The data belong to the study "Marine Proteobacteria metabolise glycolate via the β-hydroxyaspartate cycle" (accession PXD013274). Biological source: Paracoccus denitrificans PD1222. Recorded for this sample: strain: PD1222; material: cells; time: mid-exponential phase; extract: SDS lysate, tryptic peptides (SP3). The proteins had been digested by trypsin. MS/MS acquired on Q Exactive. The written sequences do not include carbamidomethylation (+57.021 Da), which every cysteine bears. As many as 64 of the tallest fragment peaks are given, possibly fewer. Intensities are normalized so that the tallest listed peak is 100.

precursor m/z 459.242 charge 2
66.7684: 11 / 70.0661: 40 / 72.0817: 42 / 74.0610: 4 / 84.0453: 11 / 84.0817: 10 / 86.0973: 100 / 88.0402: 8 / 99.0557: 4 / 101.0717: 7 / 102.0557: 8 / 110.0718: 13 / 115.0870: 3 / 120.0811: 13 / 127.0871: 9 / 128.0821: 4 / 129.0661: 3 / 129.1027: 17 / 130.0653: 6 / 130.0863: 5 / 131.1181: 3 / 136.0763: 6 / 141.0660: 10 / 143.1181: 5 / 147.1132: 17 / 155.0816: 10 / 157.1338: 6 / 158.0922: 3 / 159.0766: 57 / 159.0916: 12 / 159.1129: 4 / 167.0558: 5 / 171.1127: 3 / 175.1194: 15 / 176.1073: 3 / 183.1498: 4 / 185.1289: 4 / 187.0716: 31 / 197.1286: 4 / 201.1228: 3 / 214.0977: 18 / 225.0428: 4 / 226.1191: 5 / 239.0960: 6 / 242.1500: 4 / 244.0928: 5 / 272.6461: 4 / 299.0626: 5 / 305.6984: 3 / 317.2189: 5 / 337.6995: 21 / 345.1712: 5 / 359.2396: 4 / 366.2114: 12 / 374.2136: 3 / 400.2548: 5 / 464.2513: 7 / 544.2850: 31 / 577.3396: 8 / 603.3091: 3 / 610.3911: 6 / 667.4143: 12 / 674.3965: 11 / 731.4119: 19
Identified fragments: 70.0661 (immonium P); 84.0817 (immonium K-NH3); 86.0973 (immonium L/I); 88.0402 (a1+); 101.0717 (int. AG-CO); 127.0871 (int. GP-CO); 129.0661 (int. AG); 129.1027 (y1-H2O+); 130.0863 (y1-NH3+); 143.1181 (int. GL-CO); 147.1132 (y1+); 155.0816 (int. GP); 159.0766 (a2+); 171.1127 (int. GL); 187.0716 (b2+); 226.1191 (int. AGP); 244.0928 (b3+); 305.6984 (y6-CH4SO++); 317.2189 (y3+); 337.6995 (y6++); 366.2114 (y7++); 400.2548 (y4-CH4SO+); 464.2513 (y4+); 577.3396 (y5+); 610.3911 (y6-CH4SO+); 667.4143 (y7-CH4SO+); 674.3965 (y6+); 731.4119 (y7+)
Proposed peptide: DAGPLM[Oxidation]GLK
Reliability: secure
Molecular formula: C39H68N10O13S | Matched intensity: 61% | Bonds covered: 6 of 8 | From protein: 30S ribosomal protein S1 (Pden_3786, A1B8K8) | Neutral mass: 916.469 Da